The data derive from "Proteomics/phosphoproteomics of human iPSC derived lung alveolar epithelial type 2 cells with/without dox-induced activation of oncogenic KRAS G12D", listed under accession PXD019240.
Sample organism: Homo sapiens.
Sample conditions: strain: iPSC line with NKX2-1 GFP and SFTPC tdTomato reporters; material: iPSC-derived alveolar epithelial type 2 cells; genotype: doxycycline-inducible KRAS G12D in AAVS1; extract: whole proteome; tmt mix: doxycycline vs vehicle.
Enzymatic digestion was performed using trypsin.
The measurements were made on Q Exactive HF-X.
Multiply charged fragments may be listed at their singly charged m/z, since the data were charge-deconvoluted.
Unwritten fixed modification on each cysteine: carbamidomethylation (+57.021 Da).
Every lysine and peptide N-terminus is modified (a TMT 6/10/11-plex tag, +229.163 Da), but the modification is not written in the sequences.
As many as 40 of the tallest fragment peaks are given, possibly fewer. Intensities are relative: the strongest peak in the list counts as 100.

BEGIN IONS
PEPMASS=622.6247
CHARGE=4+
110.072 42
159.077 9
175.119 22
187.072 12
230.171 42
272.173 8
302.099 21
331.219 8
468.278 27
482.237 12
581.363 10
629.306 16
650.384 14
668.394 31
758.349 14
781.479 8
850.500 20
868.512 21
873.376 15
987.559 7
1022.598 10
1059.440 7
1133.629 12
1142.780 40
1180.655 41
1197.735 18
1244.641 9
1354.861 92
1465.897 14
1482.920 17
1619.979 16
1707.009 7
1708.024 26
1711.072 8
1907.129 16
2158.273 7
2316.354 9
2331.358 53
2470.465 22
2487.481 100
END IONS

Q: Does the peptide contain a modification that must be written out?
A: Negative.

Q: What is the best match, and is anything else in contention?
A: THLSLSHQPDKKGVPR
Confidence: secure, 99%

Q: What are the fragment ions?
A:
110.072,imm H
175.119,y1
230.171,whole tag
272.173,y2
331.219,b1
468.278,b2
581.363,b3
650.384,b4-H2O
668.394,b4
781.479,b5
850.500,b6-H2O
868.512,b6
987.559,b7-H2O
1133.629,b8
1142.780,y6
1354.861,y8
1465.897,y9-NH3
1482.920,y9
1619.979,y10
1707.009,y11
1907.129,y13
2487.481,p

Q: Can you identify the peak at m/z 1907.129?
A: You are looking at y13 at m/z 1907.129, which corresponds to the last 13 residues (SLSHQPDKKGVPR), charge 1+.

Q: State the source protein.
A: Monofunctional C1-tetrahydrofolate synthase, mitochondrial (MTHFD1L, Q6UB35), residues 910 to 925.

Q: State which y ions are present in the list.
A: y1, y2, y6, y8, y9, y10, y11 and y13.